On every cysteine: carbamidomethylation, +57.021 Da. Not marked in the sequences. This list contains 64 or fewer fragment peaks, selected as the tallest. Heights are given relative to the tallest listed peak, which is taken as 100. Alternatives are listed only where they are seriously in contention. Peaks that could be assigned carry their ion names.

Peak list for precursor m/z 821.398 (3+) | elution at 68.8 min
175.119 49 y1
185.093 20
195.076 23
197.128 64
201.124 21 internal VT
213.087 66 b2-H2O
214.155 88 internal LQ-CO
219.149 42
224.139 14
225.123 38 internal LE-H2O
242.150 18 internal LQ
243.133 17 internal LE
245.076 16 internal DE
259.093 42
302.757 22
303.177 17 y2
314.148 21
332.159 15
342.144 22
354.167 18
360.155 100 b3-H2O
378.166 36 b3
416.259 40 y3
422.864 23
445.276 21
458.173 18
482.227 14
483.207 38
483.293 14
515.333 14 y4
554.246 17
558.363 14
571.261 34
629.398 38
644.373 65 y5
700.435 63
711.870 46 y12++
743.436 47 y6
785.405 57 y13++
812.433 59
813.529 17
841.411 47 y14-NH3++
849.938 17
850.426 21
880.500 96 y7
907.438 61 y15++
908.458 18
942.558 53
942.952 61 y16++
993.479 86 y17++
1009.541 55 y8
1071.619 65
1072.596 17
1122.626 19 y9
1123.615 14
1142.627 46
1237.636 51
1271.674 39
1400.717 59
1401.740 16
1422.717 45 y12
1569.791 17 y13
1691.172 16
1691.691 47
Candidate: ETFVTADEFGQDLEHVEVLQR 99%
Modified residues: none
Calculated mass: 2461.1761 Da
Backbone bonds with an ion: 15 of 20
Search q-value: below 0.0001
Measured neutral mass: 2461.172 Da

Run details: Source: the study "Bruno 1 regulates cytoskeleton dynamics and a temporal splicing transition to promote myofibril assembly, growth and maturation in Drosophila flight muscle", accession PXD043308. This one is from Drosophila melanogaster. Sample details: material: flight muscle. Protease for the digest: trypsin. Fragmentation by HCD; spectra measured on Q Exactive HF.